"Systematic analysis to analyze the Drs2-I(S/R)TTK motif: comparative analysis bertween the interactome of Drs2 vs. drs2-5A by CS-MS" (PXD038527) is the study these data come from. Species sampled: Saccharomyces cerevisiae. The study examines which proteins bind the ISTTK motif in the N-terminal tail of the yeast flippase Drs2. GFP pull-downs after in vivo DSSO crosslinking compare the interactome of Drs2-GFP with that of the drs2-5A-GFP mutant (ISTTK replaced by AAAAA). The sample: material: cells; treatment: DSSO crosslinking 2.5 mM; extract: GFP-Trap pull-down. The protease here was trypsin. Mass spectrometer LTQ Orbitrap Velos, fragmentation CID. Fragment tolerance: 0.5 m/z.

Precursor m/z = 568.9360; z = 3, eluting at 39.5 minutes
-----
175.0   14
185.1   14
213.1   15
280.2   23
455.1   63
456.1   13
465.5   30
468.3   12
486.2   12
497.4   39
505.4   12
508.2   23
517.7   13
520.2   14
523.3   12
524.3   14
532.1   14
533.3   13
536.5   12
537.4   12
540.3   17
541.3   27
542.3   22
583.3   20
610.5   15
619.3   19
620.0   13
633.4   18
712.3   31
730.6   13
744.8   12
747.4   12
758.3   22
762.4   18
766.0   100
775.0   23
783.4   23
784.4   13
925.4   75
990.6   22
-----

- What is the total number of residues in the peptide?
  14 residues in total.

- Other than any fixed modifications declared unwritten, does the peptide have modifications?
  Yes, this peptide has cyclisation to pyroglutamate on the N-terminus.

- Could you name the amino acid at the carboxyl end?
  Arginine, i.e. R.

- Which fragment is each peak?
  m/z 175.0: y1+ +R
m/z 280.2: y4++ +LRD
m/z 497.4: y8++
m/z 619.3: y10++ +DE
m/z 532.1: y13+++ +AER
m/z 468.3: b4+
m/z 583.3: b5+ +D
m/z 712.3: b6+ +E
m/z 783.4: b7+ +A
m/z 766.0: b13++
m/z 541.3: y4-H2O+
m/z 758.3: y6-NH3+
m/z 610.5: y10-H2O++
m/z 465.5: y11+++ or b8++
m/z 784.4: b7+ isotope

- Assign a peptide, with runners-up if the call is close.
  (-17.03)-QAERDEAFSELRDR
Match confidence: 99%

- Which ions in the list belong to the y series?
  y1, y4, y8, y10 and y13.

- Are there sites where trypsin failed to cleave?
  n = 2; after R4 and R12.

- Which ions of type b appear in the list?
  b4, b5, b6, b7 and b13.